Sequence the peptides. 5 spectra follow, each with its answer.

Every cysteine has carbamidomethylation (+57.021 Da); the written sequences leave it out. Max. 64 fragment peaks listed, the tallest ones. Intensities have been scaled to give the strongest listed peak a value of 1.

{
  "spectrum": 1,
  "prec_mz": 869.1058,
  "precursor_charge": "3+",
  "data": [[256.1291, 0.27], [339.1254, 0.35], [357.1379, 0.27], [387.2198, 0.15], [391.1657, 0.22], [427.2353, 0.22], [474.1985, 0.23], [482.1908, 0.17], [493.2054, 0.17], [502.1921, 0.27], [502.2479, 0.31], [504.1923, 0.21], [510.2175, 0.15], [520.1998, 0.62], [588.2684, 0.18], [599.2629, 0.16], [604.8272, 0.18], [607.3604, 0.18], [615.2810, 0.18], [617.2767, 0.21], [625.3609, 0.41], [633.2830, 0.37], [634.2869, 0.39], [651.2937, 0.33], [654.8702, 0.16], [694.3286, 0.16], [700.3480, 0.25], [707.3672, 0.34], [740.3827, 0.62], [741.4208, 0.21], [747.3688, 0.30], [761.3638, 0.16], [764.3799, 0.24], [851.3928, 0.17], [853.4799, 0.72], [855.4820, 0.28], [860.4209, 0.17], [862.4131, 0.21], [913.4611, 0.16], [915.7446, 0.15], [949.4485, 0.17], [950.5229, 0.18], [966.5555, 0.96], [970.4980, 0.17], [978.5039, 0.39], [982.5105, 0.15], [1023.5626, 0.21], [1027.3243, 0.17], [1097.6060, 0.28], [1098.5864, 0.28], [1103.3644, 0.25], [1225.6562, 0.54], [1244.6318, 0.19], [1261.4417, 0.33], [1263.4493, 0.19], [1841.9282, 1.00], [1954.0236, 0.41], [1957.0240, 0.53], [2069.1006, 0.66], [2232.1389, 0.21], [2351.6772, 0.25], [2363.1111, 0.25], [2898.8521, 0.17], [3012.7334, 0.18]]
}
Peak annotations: 625.36: y5, 740.38: y6, 853.48: y7, 427.24: y7^2+, 966.56: y8, 1097.61: y9, 1225.66: y10, 1841.93: y16, 651.29: b6, 764.38: b7, 607.36: y5-18, 604.83: y10-17^2+, 357.14: b4-18, 520.20: b5-18, 633.28: b6-18, 387.22: internal LSSV
Candidate peptides:
1. ESGTYILSSVDDIQMLLDDHIIK	probable, 90%

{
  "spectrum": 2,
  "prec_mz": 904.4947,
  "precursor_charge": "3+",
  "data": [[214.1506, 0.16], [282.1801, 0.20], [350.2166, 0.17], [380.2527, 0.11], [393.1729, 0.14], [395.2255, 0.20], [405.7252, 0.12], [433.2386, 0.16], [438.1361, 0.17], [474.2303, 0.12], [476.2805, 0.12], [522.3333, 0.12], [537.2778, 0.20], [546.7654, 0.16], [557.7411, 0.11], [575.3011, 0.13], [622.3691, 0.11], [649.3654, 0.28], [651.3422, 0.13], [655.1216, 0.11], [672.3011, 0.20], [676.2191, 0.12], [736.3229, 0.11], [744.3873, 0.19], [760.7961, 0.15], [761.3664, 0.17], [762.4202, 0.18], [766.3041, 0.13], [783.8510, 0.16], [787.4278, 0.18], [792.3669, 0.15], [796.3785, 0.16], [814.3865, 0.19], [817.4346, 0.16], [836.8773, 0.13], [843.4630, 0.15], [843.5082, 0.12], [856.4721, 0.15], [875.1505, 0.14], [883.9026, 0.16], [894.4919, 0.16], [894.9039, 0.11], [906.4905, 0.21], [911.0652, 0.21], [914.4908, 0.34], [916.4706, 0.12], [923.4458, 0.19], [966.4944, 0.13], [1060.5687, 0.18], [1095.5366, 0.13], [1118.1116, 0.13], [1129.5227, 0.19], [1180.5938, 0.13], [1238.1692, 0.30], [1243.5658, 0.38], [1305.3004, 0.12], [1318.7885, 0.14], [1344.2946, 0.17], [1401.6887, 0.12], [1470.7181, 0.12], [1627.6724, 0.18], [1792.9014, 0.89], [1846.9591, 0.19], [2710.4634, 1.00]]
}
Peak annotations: 817.43: y7, 914.49: y8, 894.49: y17^2+, 1238.17: y23^2+, 350.22: b3, 649.37: b6, 672.30: y6-17, 906.49: b8-18
Candidate peptides:
1. VHLEGIFQAVYTAGVVLPKPVGTCR	probable, 90%

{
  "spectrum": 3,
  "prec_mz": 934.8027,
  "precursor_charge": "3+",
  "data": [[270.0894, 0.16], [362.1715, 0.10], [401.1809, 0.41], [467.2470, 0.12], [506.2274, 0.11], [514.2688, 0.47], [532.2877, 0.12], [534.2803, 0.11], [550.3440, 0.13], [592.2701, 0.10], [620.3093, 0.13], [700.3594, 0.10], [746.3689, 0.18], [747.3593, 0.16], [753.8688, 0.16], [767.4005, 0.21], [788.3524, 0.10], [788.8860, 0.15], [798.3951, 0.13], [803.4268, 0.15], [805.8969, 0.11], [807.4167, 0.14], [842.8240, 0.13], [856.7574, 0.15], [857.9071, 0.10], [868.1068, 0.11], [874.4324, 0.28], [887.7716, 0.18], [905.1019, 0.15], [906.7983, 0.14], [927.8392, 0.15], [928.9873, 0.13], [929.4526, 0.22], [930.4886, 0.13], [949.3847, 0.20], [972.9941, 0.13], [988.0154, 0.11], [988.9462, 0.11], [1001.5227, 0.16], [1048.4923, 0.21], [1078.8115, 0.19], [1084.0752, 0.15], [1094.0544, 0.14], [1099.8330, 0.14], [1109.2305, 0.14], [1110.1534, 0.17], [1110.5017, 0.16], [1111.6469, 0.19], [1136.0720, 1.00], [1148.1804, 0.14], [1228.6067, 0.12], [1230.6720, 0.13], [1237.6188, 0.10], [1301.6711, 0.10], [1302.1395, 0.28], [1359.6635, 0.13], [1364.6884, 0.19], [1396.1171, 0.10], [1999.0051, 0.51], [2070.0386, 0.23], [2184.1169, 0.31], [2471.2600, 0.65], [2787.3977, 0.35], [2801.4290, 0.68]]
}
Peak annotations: 746.37: y6, 874.43: y8, 1999.01: y20, 2070.04: y21, 2184.12: y22, 1136.07: y23^2+, 2471.26: y25, 1301.67: y26^2+, 868.11: y26^3+, 532.29: b5, 807.42: b17^2+, 401.18: b4-18, 514.27: b5-18, 798.40: b17-18^2+
Candidate peptides:
1. SLMSISNAGSGLLAHSSTLTGAPIMEEK	probable, 90%

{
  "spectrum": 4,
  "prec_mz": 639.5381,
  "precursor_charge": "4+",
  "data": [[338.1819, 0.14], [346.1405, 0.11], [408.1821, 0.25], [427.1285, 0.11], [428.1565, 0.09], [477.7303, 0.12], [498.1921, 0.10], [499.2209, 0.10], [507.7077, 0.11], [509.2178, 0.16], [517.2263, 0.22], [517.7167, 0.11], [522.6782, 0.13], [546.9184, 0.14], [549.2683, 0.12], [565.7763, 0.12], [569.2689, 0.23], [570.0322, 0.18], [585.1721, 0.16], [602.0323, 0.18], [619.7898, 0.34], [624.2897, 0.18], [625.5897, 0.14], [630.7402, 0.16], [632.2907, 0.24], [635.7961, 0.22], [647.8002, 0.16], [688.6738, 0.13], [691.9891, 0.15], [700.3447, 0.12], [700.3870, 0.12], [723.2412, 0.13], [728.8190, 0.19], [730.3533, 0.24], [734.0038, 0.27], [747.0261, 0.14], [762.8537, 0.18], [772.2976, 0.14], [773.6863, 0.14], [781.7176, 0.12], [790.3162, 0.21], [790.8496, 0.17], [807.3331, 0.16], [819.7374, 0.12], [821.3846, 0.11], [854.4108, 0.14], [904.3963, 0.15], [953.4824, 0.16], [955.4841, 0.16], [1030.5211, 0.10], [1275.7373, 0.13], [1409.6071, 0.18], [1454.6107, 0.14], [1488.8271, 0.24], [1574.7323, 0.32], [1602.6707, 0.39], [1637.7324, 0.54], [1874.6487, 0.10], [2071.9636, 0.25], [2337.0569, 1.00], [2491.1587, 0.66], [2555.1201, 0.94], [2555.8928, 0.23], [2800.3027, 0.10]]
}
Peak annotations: 338.18: y2, 854.41: y6, 953.48: y7, 647.80: y10^2+, 1409.61: y11, 1637.73: y13, 734.00: y18^3+, 2337.06: y19, 790.32: b7, 517.23: b9^2+, 1602.67: b14, 772.30: b7-18, 2555.12: p
Candidate peptides:
1. SMHEFSAKDIDGHM[Oxidation]VCLDKYR	confident, 99%

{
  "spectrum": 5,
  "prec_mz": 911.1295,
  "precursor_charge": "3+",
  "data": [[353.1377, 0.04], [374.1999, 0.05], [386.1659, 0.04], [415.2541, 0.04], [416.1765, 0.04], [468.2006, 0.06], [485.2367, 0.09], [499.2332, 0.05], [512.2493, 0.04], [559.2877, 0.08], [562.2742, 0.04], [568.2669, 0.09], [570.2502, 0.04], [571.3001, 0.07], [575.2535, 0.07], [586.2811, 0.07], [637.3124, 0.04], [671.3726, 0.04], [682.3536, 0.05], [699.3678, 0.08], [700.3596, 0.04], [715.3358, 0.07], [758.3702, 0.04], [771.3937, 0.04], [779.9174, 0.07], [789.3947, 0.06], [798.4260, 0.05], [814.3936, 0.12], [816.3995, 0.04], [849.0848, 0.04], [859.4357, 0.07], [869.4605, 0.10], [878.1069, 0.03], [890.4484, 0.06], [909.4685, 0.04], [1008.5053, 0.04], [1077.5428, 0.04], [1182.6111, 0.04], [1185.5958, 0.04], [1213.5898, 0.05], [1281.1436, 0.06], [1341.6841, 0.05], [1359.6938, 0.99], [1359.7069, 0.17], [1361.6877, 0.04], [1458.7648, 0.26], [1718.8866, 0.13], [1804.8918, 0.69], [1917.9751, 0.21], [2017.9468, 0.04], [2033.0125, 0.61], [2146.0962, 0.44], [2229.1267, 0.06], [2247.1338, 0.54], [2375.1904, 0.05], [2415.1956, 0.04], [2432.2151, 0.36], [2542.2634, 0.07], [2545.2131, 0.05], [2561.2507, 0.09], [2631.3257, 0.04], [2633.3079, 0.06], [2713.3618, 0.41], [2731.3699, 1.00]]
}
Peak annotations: 571.30: y4, 798.43: y6, 869.46: y7, 1359.69: y12, 1458.76: y13, 859.44: y15^2+, 1804.89: y16, 1917.98: y17, 2033.01: y18, 2146.10: y19, 2247.13: y20, 2375.19: y21, 2432.22: y22, 2561.25: y23, 1281.14: y23^2+, 878.11: y24^3+, 485.24: b5, 586.28: b6, 699.37: b7, 814.39: b8, 1341.68: y12-18, 1008.51: y18-17^2+, 2229.13: y20-18, 2415.20: y22-17, 568.27: b6-18, 909.47: b9-18, 671.37: a7, 2731.37: p, 386.17: internal AEGQ, 416.18: internal EGQT, 562.27: internal PGQAHA
Candidate peptides:
1. VAEGQTLDLSCVVPGQAHAQVTWHK	confident, 99%

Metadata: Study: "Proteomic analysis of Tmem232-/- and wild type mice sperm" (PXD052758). The material is from Mus musculus. Protease for the digest: trypsin. Instrument: timsTOF Pro. Fragment peaks have been charge-reduced to 1+ wherever their charge could be determined.